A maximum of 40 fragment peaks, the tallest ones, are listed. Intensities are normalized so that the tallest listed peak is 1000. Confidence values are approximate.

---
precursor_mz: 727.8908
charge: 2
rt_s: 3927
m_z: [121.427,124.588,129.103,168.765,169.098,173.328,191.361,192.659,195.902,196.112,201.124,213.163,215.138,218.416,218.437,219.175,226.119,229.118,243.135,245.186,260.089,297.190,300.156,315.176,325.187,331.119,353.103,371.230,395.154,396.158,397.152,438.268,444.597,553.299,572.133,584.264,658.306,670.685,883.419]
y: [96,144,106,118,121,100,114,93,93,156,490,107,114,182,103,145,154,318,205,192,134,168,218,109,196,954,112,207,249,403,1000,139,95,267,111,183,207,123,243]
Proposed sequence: LEGVSGDPAGVLDLL - 0.85 / anything else - 0.15
Elemental formula: C64H107N15O23 | Error: +0.4 ppm | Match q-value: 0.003 | Observed mass: 1453.767 Da | Cleavage: one end was not made by the enzyme | Residues whose order the peaks leave open: L1-E2, V4-D7, P8-G10, V11-D13
Assigned peaks: a2 = 215.138 | b2 = 243.135 | y2 = 245.186 | b3 = 300.156 | b7 = 658.306 | b10 = 883.419

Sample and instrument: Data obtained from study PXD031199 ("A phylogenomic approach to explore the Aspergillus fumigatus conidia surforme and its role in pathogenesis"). The sample: material: conidial surface peptides (trypsin shaving); medium: potato dextrose agar. The protein sample was treated with trypsin for digestion. Spectra were acquired on Q Exactive HF.